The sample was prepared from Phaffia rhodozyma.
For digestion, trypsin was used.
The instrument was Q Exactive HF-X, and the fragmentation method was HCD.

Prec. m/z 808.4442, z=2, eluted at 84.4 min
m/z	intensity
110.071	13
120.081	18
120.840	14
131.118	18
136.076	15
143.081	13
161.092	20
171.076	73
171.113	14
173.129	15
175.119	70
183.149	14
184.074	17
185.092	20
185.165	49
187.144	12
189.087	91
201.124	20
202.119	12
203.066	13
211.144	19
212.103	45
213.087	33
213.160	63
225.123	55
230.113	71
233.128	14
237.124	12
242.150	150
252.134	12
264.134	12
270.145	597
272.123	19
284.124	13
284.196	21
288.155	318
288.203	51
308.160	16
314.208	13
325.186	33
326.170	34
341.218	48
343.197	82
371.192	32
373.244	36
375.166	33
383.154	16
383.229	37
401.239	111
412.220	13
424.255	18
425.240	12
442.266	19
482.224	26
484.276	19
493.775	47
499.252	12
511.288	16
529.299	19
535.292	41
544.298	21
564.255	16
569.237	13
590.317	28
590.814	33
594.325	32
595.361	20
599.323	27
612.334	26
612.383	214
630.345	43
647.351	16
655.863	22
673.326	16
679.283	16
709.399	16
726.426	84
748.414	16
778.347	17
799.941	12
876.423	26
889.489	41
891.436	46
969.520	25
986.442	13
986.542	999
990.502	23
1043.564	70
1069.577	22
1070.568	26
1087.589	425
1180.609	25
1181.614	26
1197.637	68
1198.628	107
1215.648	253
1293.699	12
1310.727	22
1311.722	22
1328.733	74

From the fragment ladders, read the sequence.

Converting the precursor at m/z 808.4442 (2+) to neutral mass gives 1614.874 Da.

Beginning at water plus a proton (19.018), read the y ions from the C-terminus:
y1 175.119: +156.101 = R
y2 288.203: +113.084 = L/I
y 612.383: +324.180 = an unresolved gap
y 726.426: +114.043 = N
y 889.489: +163.063 = Y
y 986.542: +97.053 = P
y 1087.589: +101.047 = T
y 1215.648: +128.059 = Q
y 1328.733: +113.085 = L/I
From the final y ion to the full peptide (MH+): 287.15 = a gap that may be M + R (this step gives no order)

Take a proton (1.007) as the start and read the b series from the N-terminus:
b2 189.087: +188.080 = a gap that may be G + M, or S + T (this step gives no order)
b3 288.155: +99.068 = V
b4 401.239: +113.084 = L/I
b5 529.299: +128.060 = Q
b6 630.345: +101.046 = T

Combined: {188.080}VLQTPYN{324.180}LR. These steps give only the mass of each gap. Read L as L or I.

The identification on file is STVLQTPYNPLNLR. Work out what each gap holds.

- ST: calculated 188.080, observed 188.080
- PLN: calculated 324.180, observed 324.180
Whole peptide: calculated 1614.873 Da, measured 1614.874.

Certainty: 99%
Matched peaks:
mz,ion
175.12,y1 +R
288.20,y2 +L
612.38,y5 +PLN
726.43,y6 +N
889.49,y7 +Y
986.54,y8 +P
493.78,y8^2
1087.59,y9 +T
544.30,y9^2
1215.65,y10 +Q
1328.73,y11 +L
189.09,b2 +ST
288.16,b3 +V
401.24,b4 +L
529.30,b5 +Q
630.35,b6 +T
595.36,y5-17
969.52,y8-17
1069.58,y9-18
1070.57,y9-17
535.29,y9-18^2
1198.63,y10-17
599.32,y10-18^2
1310.73,y11-18
655.86,y11-18^2
171.08,b2-18
270.15,b3-18
383.23,b4-18
511.29,b5-18
612.33,b6-18
161.09,a2
373.24,a4
173.13,int. TV-28
183.15,int. PL-28
185.17,int. VL-28
201.12,int. TV
202.12,int. QT-28
211.14,int. PL
212.10,int. NP
213.16,int. VL
230.11,int. QT
242.15,int. LQ
314.21,int. TVL
325.19,int. NPL
341.22,int. VLQ
343.20,int. LQT
375.17,int. PYN
442.27,int. TVLQ
136.08,Y immonium
1311.72,y11-18 isotope